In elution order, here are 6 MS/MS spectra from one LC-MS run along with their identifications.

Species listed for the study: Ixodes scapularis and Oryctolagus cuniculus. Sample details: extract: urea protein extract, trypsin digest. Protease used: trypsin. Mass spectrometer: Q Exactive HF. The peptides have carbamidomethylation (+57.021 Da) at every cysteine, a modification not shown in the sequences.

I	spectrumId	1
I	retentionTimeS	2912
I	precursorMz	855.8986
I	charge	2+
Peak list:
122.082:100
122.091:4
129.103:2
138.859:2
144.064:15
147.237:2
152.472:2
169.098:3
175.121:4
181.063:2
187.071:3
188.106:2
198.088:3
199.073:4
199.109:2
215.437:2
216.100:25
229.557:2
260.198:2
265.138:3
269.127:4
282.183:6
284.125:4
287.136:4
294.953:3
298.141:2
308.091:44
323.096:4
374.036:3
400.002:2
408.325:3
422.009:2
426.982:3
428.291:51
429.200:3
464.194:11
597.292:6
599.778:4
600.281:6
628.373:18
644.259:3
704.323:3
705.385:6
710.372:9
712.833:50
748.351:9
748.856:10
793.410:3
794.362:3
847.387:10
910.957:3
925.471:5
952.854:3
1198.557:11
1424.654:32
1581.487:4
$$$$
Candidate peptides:
1. NTAPEGSEGYKLCER	firm
Annotation:
- 175.121: y1
- 464.194: y3
- 705.385: y5
- 925.471: y7
- 1198.557: y10
- 599.778: y10 2+
- 1424.654: y12
- 712.833: y12 2+
- 748.351: y13 2+
- 216.100: b2
- 287.136: b3
- 704.323: b13 2+
- 198.088: b2-H2O
- 199.073: b2-NH3
- 269.127: b3-H2O
- 188.106: a2
- 847.387: prec-NH3 2+
- 284.125: int PEG
- 298.141: int APE
- 600.281: y10 2+ isotope
- 748.856: y13 2+ isotope

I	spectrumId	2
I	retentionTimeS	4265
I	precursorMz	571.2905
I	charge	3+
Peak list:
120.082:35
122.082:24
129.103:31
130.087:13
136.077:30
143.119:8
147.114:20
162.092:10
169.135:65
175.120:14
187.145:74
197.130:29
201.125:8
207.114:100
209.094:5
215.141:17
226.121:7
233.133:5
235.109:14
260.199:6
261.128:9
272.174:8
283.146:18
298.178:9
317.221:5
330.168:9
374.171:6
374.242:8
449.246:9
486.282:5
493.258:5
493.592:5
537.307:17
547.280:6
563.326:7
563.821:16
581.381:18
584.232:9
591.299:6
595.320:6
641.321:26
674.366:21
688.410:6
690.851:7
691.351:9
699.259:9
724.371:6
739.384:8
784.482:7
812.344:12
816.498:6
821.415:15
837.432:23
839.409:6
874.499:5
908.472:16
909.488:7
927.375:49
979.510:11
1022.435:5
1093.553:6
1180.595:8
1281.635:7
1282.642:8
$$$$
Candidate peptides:
1. SFPVTSNAAYHYNIK	firm
Annotation:
- 147.114: y1
- 260.199: y2
- 374.242: y3
- 537.307: y4
- 674.366: y5
- 837.432: y6
- 908.472: y7
- 979.510: y8
- 1093.553: y9
- 547.280: y9 2+
- 1180.595: y10
- 1281.635: y11
- 641.321: y11 2+
- 690.851: y12 2+
- 739.384: y13 2+
- 493.258: y13 3+
- 235.109: b2
- 129.103: y1-H2O
- 130.087: y1-NH3
- 207.114: a2
- 298.178: int PVT
- 374.171: int TSNA
- 120.082: Imm-F
- 136.077: Imm-Y
- 493.592: y13 3+ isotope
- 691.351: y12 2+ isotope
- 1282.642: y11 isotope

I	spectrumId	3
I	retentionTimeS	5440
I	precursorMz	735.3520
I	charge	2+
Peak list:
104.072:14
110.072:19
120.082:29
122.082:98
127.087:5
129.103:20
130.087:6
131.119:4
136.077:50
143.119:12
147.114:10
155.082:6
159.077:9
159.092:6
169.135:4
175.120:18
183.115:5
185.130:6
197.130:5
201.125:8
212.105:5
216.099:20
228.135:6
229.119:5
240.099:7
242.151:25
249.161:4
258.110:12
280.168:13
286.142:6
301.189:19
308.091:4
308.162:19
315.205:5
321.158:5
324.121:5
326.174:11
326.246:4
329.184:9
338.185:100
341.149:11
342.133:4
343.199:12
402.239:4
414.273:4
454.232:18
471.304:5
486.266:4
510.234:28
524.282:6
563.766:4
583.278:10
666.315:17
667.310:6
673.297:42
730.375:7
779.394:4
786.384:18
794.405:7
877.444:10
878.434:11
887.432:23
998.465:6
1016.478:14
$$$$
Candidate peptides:
1. (-17.03)-QTLQETLYGDYR	firm
Annotation:
- 175.120: y1
- 338.185: y2
- 510.234: y4
- 673.297: y5
- 786.384: y6
- 887.432: y7
- 1016.478: y8
- 326.174: b3
- 454.232: b4
- 583.278: b5
- 321.158: y2-NH3
- 998.465: y8-H2O
- 563.766: y9-H2O 2+
- 308.162: b3-H2O
- 666.315: b6-H2O
- 779.394: b7-H2O
- 240.099: int QE-H2O
- 242.151: int LQ
- 258.110: int QE
- 343.199: int TLQ
- 136.077: Imm-Y

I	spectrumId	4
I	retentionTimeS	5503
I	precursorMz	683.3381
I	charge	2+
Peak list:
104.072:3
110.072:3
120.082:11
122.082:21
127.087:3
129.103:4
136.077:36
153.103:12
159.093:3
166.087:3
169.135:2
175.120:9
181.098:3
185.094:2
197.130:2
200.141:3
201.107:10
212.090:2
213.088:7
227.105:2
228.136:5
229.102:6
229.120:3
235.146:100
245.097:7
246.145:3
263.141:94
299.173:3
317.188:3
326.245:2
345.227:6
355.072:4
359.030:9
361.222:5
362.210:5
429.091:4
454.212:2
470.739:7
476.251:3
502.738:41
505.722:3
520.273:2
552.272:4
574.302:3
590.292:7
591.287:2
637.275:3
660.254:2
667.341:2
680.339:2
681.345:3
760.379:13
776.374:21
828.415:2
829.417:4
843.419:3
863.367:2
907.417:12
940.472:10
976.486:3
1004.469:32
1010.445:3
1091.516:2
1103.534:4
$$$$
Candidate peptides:
1. YVVPMWNDVSR	firm
Annotation:
- 175.120: y1
- 361.222: y3
- 476.251: y4
- 590.292: y5
- 907.417: y7
- 454.212: y7 2+
- 1004.469: y8
- 502.738: y8 2+
- 1103.534: y9
- 552.272: y9 2+
- 263.141: b2
- 362.210: b3
- 235.146: a2
- 169.135: int VP-CO
- 197.130: int VP
- 201.107: int PM-CO
- 229.102: int PM
- 136.077: Imm-Y
- 159.093: Imm-W

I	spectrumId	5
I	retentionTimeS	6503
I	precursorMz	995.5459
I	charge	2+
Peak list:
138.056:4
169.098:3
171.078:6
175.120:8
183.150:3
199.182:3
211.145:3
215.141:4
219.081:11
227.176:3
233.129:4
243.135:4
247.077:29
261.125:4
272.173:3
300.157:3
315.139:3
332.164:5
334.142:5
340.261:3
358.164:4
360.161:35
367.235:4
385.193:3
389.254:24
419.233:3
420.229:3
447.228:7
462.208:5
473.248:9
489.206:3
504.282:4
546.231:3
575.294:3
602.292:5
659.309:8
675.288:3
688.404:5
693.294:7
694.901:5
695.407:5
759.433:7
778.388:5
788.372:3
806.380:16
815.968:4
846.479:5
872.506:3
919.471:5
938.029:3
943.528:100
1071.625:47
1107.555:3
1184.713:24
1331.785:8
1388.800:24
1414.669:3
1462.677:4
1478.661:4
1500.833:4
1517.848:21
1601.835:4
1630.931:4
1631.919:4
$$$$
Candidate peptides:
1. DMLIEGFIKPSAAIDLTR	firm
Annotation:
- 175.120: y1
- 389.254: y3
- 504.282: y4
- 688.404: y6
- 846.479: y8
- 943.528: y9
- 1071.625: y10
- 1184.713: y11
- 1331.785: y12
- 1388.800: y13
- 694.901: y13 2+
- 1517.848: y14
- 1630.931: y15
- 815.968: y15 2+
- 872.506: y16 2+
- 938.029: y17 2+
- 247.077: b2
- 360.161: b3
- 473.248: b4
- 602.292: b5
- 659.309: b6
- 806.380: b7
- 919.471: b8
- 1601.835: b15
- 788.372: b7-H2O
- 219.081: a2
- 332.164: a3
- 778.388: a7
- 199.182: int LI-CO
- 215.141: int LT
- 227.176: int LI
- 243.135: int IE
- 300.157: int IEG
- 334.142: int EGF
- 447.228: int IEGF
- 695.407: y13 2+ isotope

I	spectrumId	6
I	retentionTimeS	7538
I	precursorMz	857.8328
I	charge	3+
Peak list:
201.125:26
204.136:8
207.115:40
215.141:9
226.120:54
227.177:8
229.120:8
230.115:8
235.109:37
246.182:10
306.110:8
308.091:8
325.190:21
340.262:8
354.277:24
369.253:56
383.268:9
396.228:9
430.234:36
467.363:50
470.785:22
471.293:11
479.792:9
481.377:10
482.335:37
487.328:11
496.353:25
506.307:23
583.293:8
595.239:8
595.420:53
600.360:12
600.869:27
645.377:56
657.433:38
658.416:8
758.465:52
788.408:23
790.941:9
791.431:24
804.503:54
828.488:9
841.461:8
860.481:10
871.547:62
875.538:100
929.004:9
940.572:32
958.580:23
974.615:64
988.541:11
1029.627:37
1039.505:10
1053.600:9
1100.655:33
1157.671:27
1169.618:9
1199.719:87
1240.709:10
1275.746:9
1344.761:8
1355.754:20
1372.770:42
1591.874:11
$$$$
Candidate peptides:
1. RLFLDLLSAAGTNPQVAFGLQLVK	firm
Annotation:
- 246.182: y2
- 487.328: y4
- 657.433: y6
- 804.503: y7
- 875.538: y8
- 974.615: y9
- 1199.719: y11
- 600.360: y11 2+
- 645.377: b5
- 758.465: b6
- 871.547: b7
- 958.580: b8
- 479.792: b8 2+
- 1029.627: b9
- 1100.655: b10
- 1157.671: b11
- 1372.770: b13
- 940.572: b8-H2O
- 470.785: b8-H2O 2+
- 506.307: b9-H2O 2+
- 1240.709: b12-H2O
- 1355.754: b13-NH3
- 790.941: b15-NH3 2+
- 201.125: int LS
- 226.120: int PQ
- 227.177: int LL
- 229.120: int LD
- 230.115: int SAA
- 325.190: int PQV
- 396.228: int PQVA